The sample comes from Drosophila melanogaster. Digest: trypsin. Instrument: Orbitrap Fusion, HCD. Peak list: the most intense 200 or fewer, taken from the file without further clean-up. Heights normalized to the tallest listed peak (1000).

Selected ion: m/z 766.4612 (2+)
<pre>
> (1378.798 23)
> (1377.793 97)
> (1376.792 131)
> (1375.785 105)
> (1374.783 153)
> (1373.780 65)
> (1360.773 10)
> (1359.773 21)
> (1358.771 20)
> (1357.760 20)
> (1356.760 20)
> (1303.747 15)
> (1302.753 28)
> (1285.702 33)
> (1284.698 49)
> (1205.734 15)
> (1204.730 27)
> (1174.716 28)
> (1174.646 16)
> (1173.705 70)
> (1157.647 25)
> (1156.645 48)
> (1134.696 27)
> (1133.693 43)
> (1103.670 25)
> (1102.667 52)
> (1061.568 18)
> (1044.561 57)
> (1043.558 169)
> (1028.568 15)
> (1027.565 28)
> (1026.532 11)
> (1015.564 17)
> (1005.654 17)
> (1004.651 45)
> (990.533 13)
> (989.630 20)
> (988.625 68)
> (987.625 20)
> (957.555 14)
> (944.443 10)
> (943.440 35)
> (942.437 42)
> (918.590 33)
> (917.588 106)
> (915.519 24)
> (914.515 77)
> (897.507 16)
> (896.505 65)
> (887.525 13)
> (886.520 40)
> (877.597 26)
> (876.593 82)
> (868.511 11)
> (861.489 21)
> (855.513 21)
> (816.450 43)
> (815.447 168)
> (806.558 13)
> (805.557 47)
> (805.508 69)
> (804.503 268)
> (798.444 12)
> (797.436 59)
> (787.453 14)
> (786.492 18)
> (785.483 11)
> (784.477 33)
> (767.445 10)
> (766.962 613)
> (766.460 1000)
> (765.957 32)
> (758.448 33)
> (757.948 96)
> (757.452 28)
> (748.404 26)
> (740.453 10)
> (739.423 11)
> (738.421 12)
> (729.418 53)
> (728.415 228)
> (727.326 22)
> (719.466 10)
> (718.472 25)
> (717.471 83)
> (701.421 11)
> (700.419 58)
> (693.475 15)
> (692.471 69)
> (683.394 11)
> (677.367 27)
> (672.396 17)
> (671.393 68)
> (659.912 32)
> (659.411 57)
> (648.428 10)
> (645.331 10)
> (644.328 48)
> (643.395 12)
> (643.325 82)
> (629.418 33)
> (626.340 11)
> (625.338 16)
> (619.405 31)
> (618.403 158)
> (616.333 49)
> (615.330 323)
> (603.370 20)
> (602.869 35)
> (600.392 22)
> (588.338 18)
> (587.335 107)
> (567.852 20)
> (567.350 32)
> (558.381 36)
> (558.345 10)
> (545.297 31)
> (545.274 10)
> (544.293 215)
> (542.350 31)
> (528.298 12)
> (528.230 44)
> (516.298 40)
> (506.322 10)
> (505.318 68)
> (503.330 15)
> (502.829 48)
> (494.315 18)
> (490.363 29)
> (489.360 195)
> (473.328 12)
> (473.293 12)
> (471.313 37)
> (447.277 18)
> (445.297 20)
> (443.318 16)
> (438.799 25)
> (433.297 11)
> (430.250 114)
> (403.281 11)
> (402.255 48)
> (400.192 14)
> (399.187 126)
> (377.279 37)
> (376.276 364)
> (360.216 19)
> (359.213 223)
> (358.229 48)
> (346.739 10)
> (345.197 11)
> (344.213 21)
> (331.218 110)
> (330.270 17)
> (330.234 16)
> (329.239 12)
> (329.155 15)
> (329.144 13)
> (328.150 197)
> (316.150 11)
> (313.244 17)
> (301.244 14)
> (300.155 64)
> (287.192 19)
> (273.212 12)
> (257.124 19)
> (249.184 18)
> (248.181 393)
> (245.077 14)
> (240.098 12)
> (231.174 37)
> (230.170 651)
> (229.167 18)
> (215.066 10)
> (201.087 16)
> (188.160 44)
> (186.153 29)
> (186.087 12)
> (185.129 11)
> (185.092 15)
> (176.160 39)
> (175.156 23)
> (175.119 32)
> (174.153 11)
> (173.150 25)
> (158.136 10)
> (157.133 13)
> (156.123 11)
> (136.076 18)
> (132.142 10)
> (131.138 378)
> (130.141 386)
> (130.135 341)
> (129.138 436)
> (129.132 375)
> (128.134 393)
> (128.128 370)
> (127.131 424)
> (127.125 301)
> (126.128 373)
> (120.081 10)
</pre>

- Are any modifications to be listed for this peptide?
  Yes, the peptide bears a TMT 6/10/11-plex tag on the N-terminus and a TMT 6/10/11-plex tag on K10.

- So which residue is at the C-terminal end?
  Lysine [K].

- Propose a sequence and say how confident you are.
  (+229.16)-EANAISVELK(+229.16) - 0.99

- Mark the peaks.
  126.128 → reporter ion
127.125 → reporter ion
127.131 → reporter ion
128.128 → reporter ion
128.134 → reporter ion
129.132 → reporter ion
129.138 → reporter ion
130.135 → reporter ion
130.141 → reporter ion
131.138 → reporter ion
132.142 → reporter ion isotope
157.133 → internal AI-CO
185.129 → internal AI
186.087 → internal AN
230.170 → whole tag
231.174 → whole tag isotope
257.124 → internal ANA
316.150 → internal SVE
331.218 → a1
359.213 → b1
360.216 → b1 isotope
376.276 → y1
377.279 → y1 isotope
402.255 → a2
430.250 → b2
489.360 → y2
490.363 → y2 isotope
516.298 → a3
544.293 → b3
545.297 → b3 isotope
587.335 → a4
588.338 → a4 isotope
600.392 → y3-H2O
615.330 → b4
616.333 → b4 isotope
618.403 → y3
619.405 → y3 isotope
700.419 → a5
701.421 → a5 isotope
717.471 → y4
718.472 → y4 isotope
728.415 → b5
729.418 → b5 isotope
757.452 → p-H2O 2+
757.948 → p-NH3 2+
758.448 → p-NH3 2+ isotope
766.460 → p 2+
766.962 → p 2+ isotope
786.492 → y5-H2O
787.453 → a6
797.436 → b6-H2O
798.444 → b6-H2O isotope
804.503 → y5
805.508 → y5 isotope
815.447 → b6
816.450 → b6 isotope
886.520 → a7
887.525 → a7 isotope
896.505 → b7-H2O
897.507 → b7-H2O isotope
914.515 → b7
915.519 → b7 isotope
917.588 → y6
918.590 → y6 isotope
988.625 → y7
989.630 → y7 isotope
1015.564 → a8
1026.532 → b8-NH3
1043.558 → b8
1044.561 → b8 isotope
1102.667 → y8
1103.670 → y8 isotope
1156.645 → b9
1157.647 → b9 isotope
1173.705 → y9
1174.716 → y9 isotope
Likely co-fragmented peptide: (+229.16)-GALAELAGDEK(+229.16), 2+, precursor 766.43. Ions: b2 358.229, b3 471.313, y2 505.318, b4 542.350, b5 671.393, y4 677.367, y5 748.404, b6 784.477, b7 855.513, y6 861.489, y7 990.533, b9 1027.565, y8 1061.568, y9 1174.646